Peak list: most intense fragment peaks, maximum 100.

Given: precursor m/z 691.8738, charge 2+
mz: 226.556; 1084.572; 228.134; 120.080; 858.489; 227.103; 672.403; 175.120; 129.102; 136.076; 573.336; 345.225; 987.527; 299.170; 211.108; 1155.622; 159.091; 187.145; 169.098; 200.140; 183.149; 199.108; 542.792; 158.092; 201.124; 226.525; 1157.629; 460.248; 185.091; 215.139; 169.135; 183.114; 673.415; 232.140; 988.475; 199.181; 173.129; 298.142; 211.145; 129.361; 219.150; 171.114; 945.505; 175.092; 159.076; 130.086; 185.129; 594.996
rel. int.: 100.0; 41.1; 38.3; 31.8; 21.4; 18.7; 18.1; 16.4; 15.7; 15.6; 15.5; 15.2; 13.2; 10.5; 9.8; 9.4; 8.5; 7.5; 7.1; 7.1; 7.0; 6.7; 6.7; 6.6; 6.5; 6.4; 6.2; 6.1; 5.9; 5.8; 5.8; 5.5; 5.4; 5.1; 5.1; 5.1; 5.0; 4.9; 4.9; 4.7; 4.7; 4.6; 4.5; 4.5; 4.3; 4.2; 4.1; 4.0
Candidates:
- LNAPEWVIDLGR	99%
PTMs: none | Bonds covered: 10 of 11 | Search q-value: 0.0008 | Observed mass: 1381.733 Da
Assigned peaks:
158.092  y1-17
159.091  immonium W
169.098  int. AP
171.114  int. LG
175.120  y1
199.108  int. PE-28
200.140  a2
211.108  b2-17
227.103  int. PE
228.134  b2
232.140  y2
298.142  int. APE
299.170  b3
345.225  y3
460.248  y4
542.792  y9^2
573.336  y5
672.403  y6
858.489  y7
987.527  y8
1084.572  y9
1155.622  y10

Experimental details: Proteins were subjected to digestion with trypsin. Acquired on Orbitrap Exploris 480.